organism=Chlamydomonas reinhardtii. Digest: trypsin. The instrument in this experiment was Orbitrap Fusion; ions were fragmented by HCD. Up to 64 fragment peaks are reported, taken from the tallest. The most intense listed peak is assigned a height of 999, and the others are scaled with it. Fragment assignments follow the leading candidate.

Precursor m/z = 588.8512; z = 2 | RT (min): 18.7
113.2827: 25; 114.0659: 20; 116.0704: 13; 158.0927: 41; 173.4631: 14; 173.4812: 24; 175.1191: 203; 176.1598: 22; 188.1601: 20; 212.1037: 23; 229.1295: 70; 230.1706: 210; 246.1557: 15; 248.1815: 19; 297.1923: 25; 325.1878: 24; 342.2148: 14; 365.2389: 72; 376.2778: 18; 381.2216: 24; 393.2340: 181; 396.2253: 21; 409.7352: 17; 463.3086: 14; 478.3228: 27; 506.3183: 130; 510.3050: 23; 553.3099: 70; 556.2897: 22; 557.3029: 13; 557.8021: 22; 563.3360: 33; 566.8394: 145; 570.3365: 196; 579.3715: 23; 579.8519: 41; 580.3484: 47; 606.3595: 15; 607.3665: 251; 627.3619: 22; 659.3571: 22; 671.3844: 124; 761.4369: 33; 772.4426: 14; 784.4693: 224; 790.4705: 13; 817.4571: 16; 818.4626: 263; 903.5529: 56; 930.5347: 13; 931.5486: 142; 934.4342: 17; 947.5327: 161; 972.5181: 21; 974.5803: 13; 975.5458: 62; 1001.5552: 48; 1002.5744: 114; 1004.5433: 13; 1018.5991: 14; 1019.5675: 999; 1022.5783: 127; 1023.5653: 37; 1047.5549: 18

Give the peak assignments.
mz,ion
175.1191,y1 +R
246.1557,y2 +A
570.3365,y6
671.3844,y7 +T
784.4693,y8 +L
393.2340,b1 +[+229.1629]-Y
506.3183,b2 +L
607.3665,b3 +T
761.4369,b5 +PG
818.4626,b6 +G
931.5486,b7 +L
1002.5744,b8 +A
158.0927,y1-NH3
229.1295,y2-NH3
342.2148,y3-NH3
553.3099,y6-NH3
365.2389,a1
478.3228,a2
579.3715,a3
790.4705,a6
903.5529,a7
579.8519,parent-H2O(2+)
212.1037,internal-PGG
325.1878,internal-PGGL
396.2253,internal-PGGLA
230.1706,tag ion
580.3484,parent-H2O(2+) isotope

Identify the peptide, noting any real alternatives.
[+229.1629]-YLTPGGLAR 0.99

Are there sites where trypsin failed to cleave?
None present.

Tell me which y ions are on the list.
y1, y2, y6, y7 and y8.

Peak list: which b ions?
b1, b2, b3, b5, b6, b7 and b8.